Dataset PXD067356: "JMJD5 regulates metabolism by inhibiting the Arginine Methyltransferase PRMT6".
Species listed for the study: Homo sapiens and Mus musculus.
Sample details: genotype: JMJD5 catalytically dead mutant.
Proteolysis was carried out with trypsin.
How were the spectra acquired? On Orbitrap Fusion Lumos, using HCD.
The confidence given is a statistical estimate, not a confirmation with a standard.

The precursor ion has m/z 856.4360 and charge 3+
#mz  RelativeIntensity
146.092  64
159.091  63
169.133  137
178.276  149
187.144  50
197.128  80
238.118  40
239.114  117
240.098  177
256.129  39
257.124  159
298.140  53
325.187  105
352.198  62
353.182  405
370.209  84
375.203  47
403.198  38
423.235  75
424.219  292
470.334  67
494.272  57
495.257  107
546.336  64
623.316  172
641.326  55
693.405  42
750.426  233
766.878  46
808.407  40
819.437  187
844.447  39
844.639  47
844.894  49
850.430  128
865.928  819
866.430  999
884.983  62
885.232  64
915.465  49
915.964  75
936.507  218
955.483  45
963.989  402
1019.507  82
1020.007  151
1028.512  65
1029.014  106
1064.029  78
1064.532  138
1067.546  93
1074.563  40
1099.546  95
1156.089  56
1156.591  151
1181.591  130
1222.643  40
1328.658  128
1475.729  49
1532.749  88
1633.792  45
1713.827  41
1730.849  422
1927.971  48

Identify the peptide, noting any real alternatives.
* QQLAAEPVPTGFFNMWGFGRVSK (confidence 99%)

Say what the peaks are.
y5 = 546.336, y6 = 693.405, y7 = 750.426, y8 = 936.507, y9 = 1067.546, y10 = 1181.591, y11 = 1328.658, y12 = 1475.729, y13 = 1532.749, y13++ = 766.878, y14 = 1633.792, y15 = 1730.849, y15++ = 865.928, y16++ = 915.465, y17++ = 963.989, y18++ = 1028.512, y19++ = 1064.029, y20++ = 1099.546, y21++ = 1156.089, b2 = 257.124, b3 = 370.209, b6 = 641.326, y15-NH3 = 1713.827, y17-NH3++ = 955.483, y18-H2O++ = 1019.507, b2-H2O = 239.114, b2-NH3 = 240.098, b3-H2O = 352.198, b3-NH3 = 353.182, b4-H2O = 423.235, b4-NH3 = 424.219, b5-H2O = 494.272, b5-NH3 = 495.257, b6-H2O = 623.316, b8-H2O = 819.437, b11-H2O = 1074.563, precursor-H2O+++ = 850.430, internal PV-CO = 169.133, internal PV = 197.128, internal PTG-H2O = 238.118, internal PTG = 256.129, internal AEP = 298.140, internal PTGF = 403.198, imm(W) = 159.091, y15++ isotope = 866.430, y16++ isotope = 915.964, y18-H2O++ isotope = 1020.007, y18++ isotope = 1029.014, y19++ isotope = 1064.532, y21++ isotope = 1156.591

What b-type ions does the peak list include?
b2, b3 and b6.